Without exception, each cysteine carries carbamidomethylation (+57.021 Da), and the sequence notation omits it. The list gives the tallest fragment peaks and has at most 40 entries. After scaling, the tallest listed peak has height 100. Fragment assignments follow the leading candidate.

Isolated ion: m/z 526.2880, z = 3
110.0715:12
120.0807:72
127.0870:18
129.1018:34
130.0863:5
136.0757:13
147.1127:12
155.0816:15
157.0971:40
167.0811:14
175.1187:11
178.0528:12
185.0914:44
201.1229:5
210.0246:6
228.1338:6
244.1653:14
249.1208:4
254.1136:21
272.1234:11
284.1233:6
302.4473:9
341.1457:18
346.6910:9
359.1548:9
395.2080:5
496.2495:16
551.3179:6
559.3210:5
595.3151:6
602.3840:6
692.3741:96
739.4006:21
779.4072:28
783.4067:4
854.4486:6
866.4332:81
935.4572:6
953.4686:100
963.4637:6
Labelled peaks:
- 175.12: y1
- 395.21: y3
- 496.25: y4
- 595.32: y5
- 692.37: y6
- 346.69: y6++
- 779.41: y7
- 866.43: y8
- 953.47: y9
- 739.40: y13++
- 935.46: y9-H2O
- 157.10: internal PS-CO
- 167.08: internal PS-H2O
- 185.09: internal PS
- 201.12: internal VT
- 254.11: internal PSS-H2O
- 272.12: internal PSS
- 359.15: internal PSSS
- 136.08: immonium Y
Best candidate: VKWLPSSSPVTGYR
How sure: 99%
Modifications: none
Chemical formula: C73H113N19O20
Precursor mass error: +0.8 ppm
Residues the ladder does not order: K2-P5, G12-Y13

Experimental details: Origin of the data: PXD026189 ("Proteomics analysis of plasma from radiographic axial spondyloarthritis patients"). The sample was sourced from Homo sapiens. Sample details: material: depleted plasma; treatment: adalimumab; clinical group: axial spondyloarthritis, non-responder. Digestion enzyme: trypsin. Data were collected on Q Exactive HF.